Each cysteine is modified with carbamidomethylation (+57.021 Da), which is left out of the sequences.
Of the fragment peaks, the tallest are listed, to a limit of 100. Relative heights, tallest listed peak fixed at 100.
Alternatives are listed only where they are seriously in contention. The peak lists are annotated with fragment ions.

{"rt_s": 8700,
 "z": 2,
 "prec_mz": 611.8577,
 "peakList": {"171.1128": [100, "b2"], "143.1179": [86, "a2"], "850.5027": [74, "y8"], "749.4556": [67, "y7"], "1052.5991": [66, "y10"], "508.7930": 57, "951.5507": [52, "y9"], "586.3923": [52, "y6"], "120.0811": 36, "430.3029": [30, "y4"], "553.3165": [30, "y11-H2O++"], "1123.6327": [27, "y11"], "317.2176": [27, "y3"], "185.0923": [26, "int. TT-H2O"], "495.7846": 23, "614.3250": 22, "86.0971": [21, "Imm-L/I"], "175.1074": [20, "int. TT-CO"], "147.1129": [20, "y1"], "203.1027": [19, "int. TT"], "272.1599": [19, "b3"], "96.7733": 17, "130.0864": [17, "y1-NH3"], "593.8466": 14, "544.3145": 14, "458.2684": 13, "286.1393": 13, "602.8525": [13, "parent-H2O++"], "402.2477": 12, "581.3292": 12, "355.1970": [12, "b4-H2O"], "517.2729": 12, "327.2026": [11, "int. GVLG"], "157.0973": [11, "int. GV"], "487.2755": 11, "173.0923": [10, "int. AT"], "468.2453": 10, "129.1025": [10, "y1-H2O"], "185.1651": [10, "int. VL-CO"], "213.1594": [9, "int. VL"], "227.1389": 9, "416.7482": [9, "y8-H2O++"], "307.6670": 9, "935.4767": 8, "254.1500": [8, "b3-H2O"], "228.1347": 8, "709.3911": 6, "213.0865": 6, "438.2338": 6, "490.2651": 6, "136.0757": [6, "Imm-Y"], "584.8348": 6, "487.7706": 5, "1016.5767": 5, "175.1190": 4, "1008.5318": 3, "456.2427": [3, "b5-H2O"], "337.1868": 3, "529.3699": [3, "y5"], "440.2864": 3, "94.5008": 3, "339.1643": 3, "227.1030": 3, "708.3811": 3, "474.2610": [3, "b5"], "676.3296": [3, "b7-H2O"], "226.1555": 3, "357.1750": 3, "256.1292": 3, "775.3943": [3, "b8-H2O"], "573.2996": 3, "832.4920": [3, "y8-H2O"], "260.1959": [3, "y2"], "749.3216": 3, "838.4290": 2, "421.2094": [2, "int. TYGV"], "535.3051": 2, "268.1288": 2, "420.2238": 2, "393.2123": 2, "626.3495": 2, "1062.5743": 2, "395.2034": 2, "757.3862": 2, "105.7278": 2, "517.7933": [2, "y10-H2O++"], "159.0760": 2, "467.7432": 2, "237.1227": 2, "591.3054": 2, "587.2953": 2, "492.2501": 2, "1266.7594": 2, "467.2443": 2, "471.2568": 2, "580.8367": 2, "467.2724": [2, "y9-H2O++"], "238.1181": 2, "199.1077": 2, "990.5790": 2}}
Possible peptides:
- VATTTYGVLGIK - 0.99
Molecular formula: C56H95N13O17
Precursor mass error: +3.2 ppm
Share of listed intensity explained: 68%
Backbone bonds with an ion: 11 of 11
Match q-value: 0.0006
Neutral mass: 1221.701 Da
Order not fixed by the main ion series: none

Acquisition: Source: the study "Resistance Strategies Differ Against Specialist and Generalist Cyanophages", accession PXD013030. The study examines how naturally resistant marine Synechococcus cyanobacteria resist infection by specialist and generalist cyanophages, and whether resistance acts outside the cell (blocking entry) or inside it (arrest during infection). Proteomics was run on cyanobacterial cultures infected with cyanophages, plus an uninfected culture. Sample conditions: organism: Synechococcus; treatment: cyanophage infection. Digestion of the proteins employed trypsin. Instrument = Q Exactive; fragmentation = HCD.